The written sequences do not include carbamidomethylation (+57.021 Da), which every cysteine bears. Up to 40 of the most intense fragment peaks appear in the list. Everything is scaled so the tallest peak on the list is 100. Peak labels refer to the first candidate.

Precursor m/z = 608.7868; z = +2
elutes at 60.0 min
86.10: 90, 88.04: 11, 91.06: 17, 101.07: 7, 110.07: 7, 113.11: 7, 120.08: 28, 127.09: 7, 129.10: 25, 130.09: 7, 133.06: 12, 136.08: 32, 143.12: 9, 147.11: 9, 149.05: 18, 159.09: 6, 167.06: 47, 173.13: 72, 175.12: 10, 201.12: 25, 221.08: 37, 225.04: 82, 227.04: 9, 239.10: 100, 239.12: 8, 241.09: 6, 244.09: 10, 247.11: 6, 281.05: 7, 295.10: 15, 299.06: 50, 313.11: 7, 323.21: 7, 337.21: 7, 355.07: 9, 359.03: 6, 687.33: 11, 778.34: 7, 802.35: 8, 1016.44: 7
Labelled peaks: y1 at 175.12; y5 at 687.33; y6 at 802.35; y8 at 1016.44; b2 at 201.12; a2 at 173.13; immonium L/I at 86.10; immonium D at 88.04; immonium F at 120.08; immonium Y at 136.08
Putative peptide: SIVDDFAYMR
Estimated confidence: fairly confident
Also possible: -
Modified residues: none; Chemical formula: C54H81N13O17S; Calculated mass: 1215.5594 Da; Precursor error: -0.3 ppm; Cleavages seen: 4 of 9

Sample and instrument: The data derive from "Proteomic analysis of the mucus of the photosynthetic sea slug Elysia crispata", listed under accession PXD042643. The sample was taken from Elysia crispata. Conditions of this sample: material: mucus; time: adult. Protein digestion was performed with trypsin. The mass spectrometer used was Q Exactive, with HCD as the fragmentation method.